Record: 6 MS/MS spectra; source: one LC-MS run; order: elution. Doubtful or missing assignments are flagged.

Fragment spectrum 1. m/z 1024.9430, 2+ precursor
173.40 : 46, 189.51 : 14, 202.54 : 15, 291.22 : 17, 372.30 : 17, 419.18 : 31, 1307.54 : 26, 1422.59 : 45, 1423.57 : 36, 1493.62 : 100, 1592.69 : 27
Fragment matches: 1307.54 = y12, 1422.59 = y13, 1493.62 = y14, 1592.69 = y15
Proposed peptide: AAGGEAVAN[Deamidated]GDDVSSWEGAQ[Deamidated]R, possible, 60%

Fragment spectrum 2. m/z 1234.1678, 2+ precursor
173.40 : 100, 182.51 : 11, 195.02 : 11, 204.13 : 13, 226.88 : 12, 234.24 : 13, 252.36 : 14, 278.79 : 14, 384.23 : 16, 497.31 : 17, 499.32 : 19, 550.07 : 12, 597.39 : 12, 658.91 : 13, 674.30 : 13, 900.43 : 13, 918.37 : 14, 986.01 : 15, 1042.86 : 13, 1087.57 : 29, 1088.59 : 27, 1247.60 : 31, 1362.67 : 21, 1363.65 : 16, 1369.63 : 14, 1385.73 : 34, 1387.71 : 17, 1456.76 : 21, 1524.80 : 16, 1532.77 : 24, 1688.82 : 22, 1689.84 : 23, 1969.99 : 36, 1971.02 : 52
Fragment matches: 204.13 = y2, 497.31 = b6, 499.32 = y5, 1362.67 = y13, 1532.77 = y15, 1688.82 = y17, 1969.99 = y20
Proposed peptide: AGLIAAPALGVAVASFDEQGEPVVGK with an M+1 precursor, possible, 60%

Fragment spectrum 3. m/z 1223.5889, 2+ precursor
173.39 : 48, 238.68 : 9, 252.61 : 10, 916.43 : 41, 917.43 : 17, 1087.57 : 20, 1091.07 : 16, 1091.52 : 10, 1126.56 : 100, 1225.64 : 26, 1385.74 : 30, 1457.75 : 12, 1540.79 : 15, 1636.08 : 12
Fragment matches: 916.43 = y7, 1126.56 = y9, 1225.64 = y10, 1540.79 = y13
Proposed peptide: WFTDNELTDVVPLPQQSWDR, possible, 60%

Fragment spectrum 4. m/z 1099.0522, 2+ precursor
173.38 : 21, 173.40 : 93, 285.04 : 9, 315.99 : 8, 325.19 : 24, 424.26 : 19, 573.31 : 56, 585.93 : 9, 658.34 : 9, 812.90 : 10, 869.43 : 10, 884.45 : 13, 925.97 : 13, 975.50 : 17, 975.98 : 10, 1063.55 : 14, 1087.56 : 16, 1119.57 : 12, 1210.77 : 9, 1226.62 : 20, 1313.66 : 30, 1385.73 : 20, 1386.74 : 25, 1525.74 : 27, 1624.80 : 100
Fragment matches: 325.19 = int. VPAG, 424.26 = int. PAGVV, 573.31 = y6, 812.90 = b14++, 884.45 = y9, 1063.55 = b9, 1226.62 = b10, 1313.66 = b11, 1525.74 = b13, 1624.80 = b14
Proposed peptide: GFLVRPTYEYSPDVPAGVVM, probable, 90%
Monoisotopic mass: 2196.0925 Da | Protein match: non-specific serine/threonine protein kinase (spk1, A0A0D8FWM5)

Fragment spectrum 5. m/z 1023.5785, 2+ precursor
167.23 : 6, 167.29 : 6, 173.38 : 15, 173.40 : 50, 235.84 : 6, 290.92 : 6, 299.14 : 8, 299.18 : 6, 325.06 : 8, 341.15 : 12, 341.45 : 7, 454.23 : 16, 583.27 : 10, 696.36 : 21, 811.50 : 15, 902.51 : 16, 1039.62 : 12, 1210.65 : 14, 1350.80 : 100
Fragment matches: 341.15 = int. PDQ, 454.23 = int. PDQI, 583.27 = b5, 696.36 = b6, 811.50 = y7, 902.51 = y16++, 1039.62 = y9, 1350.80 = y12
Proposed peptide: IEPDQIPTLIDPVILDVR, probable, 90%
Monoisotopic mass: 2045.1409 Da | Protein match: 3-mercaptopyruvate sulfurtransferase (sseA, A0A0D8FQA2)

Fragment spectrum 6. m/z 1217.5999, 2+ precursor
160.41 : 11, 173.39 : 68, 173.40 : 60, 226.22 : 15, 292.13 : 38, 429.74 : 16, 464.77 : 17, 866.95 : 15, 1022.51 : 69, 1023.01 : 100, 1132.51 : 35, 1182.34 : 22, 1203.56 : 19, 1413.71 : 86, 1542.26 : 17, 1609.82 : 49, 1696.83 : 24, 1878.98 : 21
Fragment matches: 292.13 = b3, 1022.51 = y20++, 1023.01 = y20++ 13C, 1132.51 = y11, 1203.56 = y12, 1413.71 = y14, 1609.82 = y16, 1696.83 = y17
Proposed peptide: GYAVPSYSPVPLAPAN[Deamidated]PFADANSK, possible, 50% or GYAVPSYSPVPLAPANPFADAN[Deamidated]SK, unlikely, 30%

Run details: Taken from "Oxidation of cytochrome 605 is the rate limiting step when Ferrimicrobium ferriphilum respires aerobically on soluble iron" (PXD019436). Organism of origin: Ferrimicrobium acidiphilum DSM 19497. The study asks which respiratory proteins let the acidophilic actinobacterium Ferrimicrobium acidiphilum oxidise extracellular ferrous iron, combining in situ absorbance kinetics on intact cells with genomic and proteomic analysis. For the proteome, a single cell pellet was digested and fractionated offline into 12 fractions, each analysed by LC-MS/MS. Cells lysed in 1% SDS with sonication, reduced with TCEP, alkylated with iodoacetamide, chloroform-methanol precipitated, trypsin digested, SepPak cleaned, basic reverse phase fractionated into 12 fractions; nano C18 LC on Orbitrap Fusion, DDA HCD. Conditions of this sample: run type: fraction series; strain: DSM 19497; material: cells; fraction: basic reverse phase fraction 12. The digestion used trypsin. The measurements used Orbitrap Fusion as the mass spectrometer and HCD for fragmentation.